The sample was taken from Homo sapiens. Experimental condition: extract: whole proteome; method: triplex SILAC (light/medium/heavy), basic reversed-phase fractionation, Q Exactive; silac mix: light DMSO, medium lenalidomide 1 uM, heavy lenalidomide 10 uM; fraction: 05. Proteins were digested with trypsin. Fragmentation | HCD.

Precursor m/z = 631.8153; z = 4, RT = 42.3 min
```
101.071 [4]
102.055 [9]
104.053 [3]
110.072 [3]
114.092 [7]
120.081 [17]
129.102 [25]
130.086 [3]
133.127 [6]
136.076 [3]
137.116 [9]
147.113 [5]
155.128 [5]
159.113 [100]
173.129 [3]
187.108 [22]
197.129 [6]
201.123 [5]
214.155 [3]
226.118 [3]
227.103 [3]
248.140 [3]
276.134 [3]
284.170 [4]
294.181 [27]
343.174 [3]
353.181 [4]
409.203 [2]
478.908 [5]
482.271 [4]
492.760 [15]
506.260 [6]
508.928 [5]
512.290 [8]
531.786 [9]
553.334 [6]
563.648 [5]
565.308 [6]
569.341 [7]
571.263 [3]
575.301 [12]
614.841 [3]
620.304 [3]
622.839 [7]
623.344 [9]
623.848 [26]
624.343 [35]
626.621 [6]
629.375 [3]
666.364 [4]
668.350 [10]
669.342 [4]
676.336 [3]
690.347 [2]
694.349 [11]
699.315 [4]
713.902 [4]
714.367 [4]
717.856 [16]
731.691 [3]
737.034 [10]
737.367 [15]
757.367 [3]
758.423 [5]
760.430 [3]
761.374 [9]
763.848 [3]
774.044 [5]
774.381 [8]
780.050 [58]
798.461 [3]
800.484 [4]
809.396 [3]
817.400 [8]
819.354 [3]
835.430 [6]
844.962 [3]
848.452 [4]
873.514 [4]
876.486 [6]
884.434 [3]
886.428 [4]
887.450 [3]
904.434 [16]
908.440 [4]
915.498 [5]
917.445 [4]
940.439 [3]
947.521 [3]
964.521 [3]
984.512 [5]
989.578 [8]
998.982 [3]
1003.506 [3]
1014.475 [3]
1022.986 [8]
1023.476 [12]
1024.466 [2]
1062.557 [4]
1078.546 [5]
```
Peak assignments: y1 +K at 147.113, y2 +F at 294.181, y3 +D at 409.203, y4 +P at 506.260, y5 +N at 620.304, y7 +SK at 835.430, y8++ +K at 482.271, y9 +D at 1078.546, y12++ +PC[+57.0215]V at 717.856, y12+++ at 478.908, y13++ +S at 761.374, y15++ +FV at 884.434, y19+++ at 737.034, y20+++ +E at 780.050, b2 +SV at 187.108, b7 at 757.367, b8 +F at 904.434, b9 +V at 1003.506, y1-H2O at 129.102, y1-NH3 at 130.086, b8-H2O at 886.428, a2 at 159.113, int EGR at 343.174, Imm-E at 102.055, Imm-M at 104.053, Imm-F at 120.081, y19+++ isotope at 737.367
Putative peptide: SVEGRPMFVSPC[+57.0215]VDKSKNPDFK [99%]
Modifications: carbamidomethylation on C12
Formula: C110H174N30O34S2
Calculated monoisotopic mass: 2523.2250 Da
Error: +2.8 ppm
Matched intensity: 47%
Protein match: Spliceosome associated factor 3, U4/U6 recycling protein (SART3, Q15020)
Residues: 769-790
Organism: Homo sapiens
Order taken from the database: S1-V2, G4-M7, P11-V13, S16-K17